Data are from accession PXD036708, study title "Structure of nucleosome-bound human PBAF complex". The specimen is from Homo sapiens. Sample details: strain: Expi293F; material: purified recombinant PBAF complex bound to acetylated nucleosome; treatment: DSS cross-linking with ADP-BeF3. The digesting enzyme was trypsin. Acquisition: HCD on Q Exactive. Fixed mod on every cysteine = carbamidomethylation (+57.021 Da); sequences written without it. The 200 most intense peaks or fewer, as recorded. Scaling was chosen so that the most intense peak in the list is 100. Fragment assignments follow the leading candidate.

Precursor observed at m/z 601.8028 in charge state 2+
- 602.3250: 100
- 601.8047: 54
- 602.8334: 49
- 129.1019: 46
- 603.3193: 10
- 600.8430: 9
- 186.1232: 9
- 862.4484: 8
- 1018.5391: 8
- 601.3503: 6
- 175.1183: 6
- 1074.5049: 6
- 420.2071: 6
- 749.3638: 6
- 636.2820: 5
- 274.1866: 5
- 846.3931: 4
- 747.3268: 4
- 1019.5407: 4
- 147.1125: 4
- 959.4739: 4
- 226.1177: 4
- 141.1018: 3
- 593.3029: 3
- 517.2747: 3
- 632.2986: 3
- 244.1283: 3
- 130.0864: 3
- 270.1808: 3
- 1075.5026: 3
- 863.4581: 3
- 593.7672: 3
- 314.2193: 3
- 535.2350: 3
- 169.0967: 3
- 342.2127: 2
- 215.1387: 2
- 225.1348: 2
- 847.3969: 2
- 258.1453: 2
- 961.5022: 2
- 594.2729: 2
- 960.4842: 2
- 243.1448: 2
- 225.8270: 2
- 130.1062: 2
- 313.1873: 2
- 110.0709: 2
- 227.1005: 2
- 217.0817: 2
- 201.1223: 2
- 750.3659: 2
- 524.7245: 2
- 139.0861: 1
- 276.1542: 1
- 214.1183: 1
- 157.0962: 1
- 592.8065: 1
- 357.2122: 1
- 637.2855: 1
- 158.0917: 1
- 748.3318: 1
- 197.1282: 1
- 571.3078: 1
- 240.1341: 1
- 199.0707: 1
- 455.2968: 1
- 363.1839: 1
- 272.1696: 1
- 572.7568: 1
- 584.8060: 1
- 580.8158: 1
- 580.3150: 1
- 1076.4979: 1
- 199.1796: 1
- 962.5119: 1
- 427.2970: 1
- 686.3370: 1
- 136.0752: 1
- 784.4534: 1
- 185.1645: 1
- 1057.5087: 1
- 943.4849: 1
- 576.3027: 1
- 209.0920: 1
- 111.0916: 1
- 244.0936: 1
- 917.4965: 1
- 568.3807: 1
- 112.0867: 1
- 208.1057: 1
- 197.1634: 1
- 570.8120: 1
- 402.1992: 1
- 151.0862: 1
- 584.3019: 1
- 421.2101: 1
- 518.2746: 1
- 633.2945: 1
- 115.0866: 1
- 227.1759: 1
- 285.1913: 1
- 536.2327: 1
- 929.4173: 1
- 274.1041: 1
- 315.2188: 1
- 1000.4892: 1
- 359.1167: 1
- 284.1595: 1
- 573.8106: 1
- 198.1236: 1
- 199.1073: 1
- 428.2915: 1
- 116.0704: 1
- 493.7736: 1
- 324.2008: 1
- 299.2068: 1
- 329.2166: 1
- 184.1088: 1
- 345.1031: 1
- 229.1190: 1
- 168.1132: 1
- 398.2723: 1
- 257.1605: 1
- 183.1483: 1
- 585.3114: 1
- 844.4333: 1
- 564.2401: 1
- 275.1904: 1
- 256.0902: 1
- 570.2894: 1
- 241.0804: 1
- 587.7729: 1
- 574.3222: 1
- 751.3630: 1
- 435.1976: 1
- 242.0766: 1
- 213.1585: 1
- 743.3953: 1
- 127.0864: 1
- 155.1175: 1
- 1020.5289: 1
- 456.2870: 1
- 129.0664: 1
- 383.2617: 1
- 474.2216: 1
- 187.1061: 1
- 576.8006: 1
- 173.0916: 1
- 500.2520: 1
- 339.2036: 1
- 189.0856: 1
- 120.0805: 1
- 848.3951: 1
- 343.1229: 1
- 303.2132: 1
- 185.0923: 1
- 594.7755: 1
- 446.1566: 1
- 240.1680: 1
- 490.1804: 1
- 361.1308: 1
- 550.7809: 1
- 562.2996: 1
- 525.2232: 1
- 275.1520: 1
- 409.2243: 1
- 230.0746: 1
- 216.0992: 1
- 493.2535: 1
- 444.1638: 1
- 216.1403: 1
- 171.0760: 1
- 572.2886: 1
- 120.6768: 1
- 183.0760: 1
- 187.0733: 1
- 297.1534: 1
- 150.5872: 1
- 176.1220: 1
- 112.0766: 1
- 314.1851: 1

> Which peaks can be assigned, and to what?
Imm-R-NH3 112.0867
y1-NH3 158.0917
y1 175.1183
y1 M+1 176.1220
b2-H2O 226.1177
b2-NH3 227.1005
b2 244.1283
y2-NH3 257.1605
y2 274.1866
y2 M+1 275.1904
a3 329.2166
b3-H2O 339.2036
internal DDN 345.1031
b3 357.2122
internal DNE 359.1167
y4 517.2747
y4 M+1 518.2746
b5 571.3078
precursor++ 601.8047
y5 632.2986
b6 686.3370
y6 747.3268
y6 M+1 748.3318
y7 846.3931
y7 M+1 847.3969
y7 M+2 848.3951
b8 929.4173
y8 959.4739
y8 M+1 960.4842
y9 1074.5049
y9 M+1 1075.5026
y9 M+2 1076.4979

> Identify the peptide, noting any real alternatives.
KDIVDDNEVR (very high)

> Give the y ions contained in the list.
y1, y2, y4, y5, y6, y7, y8 and y9.